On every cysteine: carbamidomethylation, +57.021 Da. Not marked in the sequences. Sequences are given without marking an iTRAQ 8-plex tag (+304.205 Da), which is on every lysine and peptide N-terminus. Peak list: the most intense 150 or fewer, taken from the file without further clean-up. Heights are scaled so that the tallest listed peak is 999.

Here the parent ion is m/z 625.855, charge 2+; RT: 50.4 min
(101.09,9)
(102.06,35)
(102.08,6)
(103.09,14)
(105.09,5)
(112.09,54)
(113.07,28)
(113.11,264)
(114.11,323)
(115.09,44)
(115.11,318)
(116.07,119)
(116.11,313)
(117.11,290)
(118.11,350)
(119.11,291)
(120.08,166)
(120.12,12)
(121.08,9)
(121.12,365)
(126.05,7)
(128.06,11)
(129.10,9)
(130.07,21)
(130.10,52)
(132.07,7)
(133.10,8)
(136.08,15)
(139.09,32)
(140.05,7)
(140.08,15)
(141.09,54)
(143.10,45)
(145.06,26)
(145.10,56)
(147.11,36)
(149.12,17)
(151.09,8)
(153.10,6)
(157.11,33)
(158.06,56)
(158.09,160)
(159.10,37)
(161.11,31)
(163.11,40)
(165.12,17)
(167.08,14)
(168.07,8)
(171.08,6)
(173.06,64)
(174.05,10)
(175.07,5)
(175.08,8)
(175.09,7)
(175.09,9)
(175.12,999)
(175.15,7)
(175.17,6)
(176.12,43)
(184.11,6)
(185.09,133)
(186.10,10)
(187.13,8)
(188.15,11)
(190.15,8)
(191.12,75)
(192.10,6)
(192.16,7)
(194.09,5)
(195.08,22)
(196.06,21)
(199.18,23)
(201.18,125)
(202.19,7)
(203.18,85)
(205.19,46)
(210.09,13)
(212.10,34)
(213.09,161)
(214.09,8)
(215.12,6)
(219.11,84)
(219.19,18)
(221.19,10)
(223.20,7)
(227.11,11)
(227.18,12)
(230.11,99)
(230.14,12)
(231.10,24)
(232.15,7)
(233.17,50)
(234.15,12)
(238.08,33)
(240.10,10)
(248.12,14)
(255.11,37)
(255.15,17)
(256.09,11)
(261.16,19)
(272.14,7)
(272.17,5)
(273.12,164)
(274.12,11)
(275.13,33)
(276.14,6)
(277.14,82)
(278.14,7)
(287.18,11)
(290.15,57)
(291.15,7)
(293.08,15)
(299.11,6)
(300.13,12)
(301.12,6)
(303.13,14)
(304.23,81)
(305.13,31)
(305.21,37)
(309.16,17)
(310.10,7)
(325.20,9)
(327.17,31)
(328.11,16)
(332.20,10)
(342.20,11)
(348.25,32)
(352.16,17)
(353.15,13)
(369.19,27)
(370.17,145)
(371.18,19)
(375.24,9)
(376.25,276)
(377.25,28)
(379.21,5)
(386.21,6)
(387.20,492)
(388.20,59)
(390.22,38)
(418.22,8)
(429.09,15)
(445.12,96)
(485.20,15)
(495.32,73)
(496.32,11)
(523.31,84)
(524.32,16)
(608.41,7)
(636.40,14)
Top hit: AFLLDPDR
Chance of being right: 0.99
Modified residues: only the fixed ones | Formula: C50[13C]7H91N14[15N]O16 | Calculated mass: 1249.6973 Da | Intensity explained: 69% | Cleavages seen: 6 of 7 | From protein: Protein HGH1 homolog (Hgh1, Q6AY79) | Protein positions: 198-205 | Measured neutral mass: 1249.695 Da
Labelled peaks:
112.09 → immonium R-NH3
113.11 → tag reporter
114.11 → tag reporter
115.11 → tag reporter
116.11 → tag reporter
117.11 → tag reporter
118.11 → tag reporter
119.11 → tag reporter
120.12 → tag reporter
121.12 → tag reporter
157.11 → y1-H2O
158.09 → y1-NH3
175.12 → y1
176.12 → y1+i
185.09 → int. DP-CO
186.10 → int. DP-CO+i
199.18 → int. LL-CO
213.09 → int. DP
214.09 → int. DP+i
227.18 → int. LL
233.17 → int. FL-CO
261.16 → int. FL
272.14 → y2-H2O
273.12 → y2-NH3
274.12 → y2-NH3+i
290.15 → y2
291.15 → y2+i
305.21 → intact tag
328.11 → int. DPD
342.20 → int. LLD
348.25 → a1
369.19 → y3-H2O
370.17 → y3-NH3
371.18 → y3-NH3+i
376.25 → b1
377.25 → b1+i
387.20 → y3
388.20 → y3+i
485.20 → y4-NH3
495.32 → a2
496.32 → a2+i
523.31 → b2
524.32 → b2+i
608.41 → a3
636.40 → b3

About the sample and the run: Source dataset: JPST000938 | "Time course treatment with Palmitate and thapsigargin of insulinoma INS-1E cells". Sample origin: Rattus rattus. Experimental condition: material: INS-1E insulinoma cells; strain: INS-1E. The digest was prepared with trypsin. Run on LTQ Orbitrap Velos, fragmented with HCD.